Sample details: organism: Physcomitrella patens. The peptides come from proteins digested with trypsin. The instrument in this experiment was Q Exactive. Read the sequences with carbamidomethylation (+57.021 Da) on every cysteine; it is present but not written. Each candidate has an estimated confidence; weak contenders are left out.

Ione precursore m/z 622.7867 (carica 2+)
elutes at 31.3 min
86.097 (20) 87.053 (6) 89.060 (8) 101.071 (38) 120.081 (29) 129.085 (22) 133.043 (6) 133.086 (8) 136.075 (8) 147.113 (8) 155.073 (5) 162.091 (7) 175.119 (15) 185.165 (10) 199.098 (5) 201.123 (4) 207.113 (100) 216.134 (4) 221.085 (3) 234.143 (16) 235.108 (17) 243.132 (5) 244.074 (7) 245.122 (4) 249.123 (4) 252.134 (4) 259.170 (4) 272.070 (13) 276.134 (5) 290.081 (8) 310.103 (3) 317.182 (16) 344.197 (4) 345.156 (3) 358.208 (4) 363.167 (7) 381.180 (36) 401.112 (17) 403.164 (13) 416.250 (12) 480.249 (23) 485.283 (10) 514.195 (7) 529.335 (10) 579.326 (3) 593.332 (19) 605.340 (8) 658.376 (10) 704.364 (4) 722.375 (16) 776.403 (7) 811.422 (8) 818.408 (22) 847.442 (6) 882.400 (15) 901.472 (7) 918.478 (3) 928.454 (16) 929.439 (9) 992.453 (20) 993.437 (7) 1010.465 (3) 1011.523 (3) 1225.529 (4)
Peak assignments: Imm-L/I (86.097), Imm-Q (101.071), Imm-F (120.081), Imm-C(cam) (133.043), y1 (147.113), a2 (207.113), y2-H2O (216.134), y2 (234.143), b2 (235.108), internal EL (243.132), internal CE-H2O (272.070), internal FQ (276.134), internal CE (290.081), y3-CH4SO (317.182), b3-H2O (345.156), b3 (363.167), y3 (381.180), internal CEL (403.164), y4-CH4SO (416.250), y4 (480.249), y5-CH4SO (529.335), y5 (593.332), y6-CH4SO (658.376), y6-H2O (704.364), y6 (722.375), y7-CH4SO (818.408), y7 (882.400), y8-H2O (992.453), y8-NH3 (993.437), y8 (1010.465)
Top candidate: SFQCELVM[+15.9949]SK
Confidence: secure, 99%
Next best: none in contention
PTMs: oxidation on M8; Chemical formula: C52H85N13O18S2; Theoretical neutral mass: 1243.5577 Da; Precursor mass error: +0.9 ppm; Intensity explained: 68%; Cleavages seen: 8 of 9; Measured neutral mass: 1243.559 Da